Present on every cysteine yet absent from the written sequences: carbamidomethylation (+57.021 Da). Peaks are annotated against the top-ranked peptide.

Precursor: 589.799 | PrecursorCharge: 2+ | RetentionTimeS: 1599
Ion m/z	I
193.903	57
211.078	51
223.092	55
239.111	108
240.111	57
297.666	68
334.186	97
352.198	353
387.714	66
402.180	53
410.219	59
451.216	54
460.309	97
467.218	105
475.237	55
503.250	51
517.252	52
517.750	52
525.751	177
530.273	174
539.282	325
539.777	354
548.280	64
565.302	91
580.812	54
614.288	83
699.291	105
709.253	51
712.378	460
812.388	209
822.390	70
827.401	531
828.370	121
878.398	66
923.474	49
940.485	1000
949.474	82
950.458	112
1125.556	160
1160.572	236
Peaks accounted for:
565.30,y_4
712.38,y_5 +F
827.40,y_6 +D
940.49,y_7 +L
539.28,y_8++ +H
239.11,b_2 +TH
352.20,b_3 +L
467.22,b_4 +D
614.29,b_5 +F
548.28,y_4-NH3
923.47,y_7-NH3
530.27,y_8-H2O++
334.19,b_3-H2O
Sequences that fit:
#1 THLDFFDRK	very high
Mods: none; Molecular formula: C54H79N15O15; Calculated mass: 1177.5880 Da; Intensity explained: 57%; Bonds covered: 5 of 8; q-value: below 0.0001; Precursor neutral mass: 1177.583 Da

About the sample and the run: Derived from Caulobacter vibrioides NA1000. Peptides were produced with trypsin as the protease. Spectrometer: timsTOF Pro.